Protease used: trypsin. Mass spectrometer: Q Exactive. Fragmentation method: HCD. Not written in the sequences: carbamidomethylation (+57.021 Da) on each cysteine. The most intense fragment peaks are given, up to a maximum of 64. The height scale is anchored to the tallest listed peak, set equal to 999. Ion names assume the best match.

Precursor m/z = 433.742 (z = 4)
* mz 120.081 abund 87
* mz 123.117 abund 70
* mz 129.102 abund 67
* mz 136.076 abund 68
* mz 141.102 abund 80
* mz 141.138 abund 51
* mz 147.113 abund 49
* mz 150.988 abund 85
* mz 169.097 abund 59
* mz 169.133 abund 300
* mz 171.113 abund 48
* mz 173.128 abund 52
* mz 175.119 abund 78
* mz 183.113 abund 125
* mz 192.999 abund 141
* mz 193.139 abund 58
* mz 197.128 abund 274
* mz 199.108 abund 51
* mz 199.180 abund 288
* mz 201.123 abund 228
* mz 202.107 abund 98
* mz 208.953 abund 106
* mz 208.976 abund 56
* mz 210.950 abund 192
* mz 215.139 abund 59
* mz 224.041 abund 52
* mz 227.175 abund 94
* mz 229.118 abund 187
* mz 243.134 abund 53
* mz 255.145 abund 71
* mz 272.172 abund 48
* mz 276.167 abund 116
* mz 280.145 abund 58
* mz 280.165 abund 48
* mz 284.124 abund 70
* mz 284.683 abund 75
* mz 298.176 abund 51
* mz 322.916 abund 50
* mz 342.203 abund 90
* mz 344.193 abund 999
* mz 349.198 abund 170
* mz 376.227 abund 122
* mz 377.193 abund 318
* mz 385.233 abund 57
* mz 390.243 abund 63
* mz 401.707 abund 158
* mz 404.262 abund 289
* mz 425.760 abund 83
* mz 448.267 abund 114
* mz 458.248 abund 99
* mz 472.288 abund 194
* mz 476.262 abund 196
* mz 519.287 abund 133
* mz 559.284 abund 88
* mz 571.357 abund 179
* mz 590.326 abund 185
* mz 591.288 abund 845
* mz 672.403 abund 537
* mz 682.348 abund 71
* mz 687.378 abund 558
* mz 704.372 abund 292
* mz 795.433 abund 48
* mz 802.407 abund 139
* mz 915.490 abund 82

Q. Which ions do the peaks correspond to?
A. 147.113: y1 +K, 404.262: y3 +TR, 519.287: y4 +D, 590.326: y5 +A, 687.378: y6 +P, 344.193: y6^2+, 802.407: y7 +D, 401.707: y7^2+, 915.490: y8 +L, 458.248: y8^2+, 377.193: b3 +RGY, 476.262: b4 +V, 591.288: b5 +D, 704.372: b6 +L, 129.102: y1-18, 349.198: a3, 448.267: a4, 141.102: int PA-28, 169.097: int PA, 199.180: int LI-28, 201.123: int DL-28, 227.175: int LI, 229.118: int DL, 284.124: int DPA, 342.203: int DLI, 136.076: imm Y

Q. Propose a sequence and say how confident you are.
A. RGYVDLILDPADTRK
How sure: very high

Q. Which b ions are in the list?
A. b3, b4, b5 and b6.

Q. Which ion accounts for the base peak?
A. The signal at m/z 344.193 is annotated y6^2+: the last 6 residues (PADTRK), charge 2+.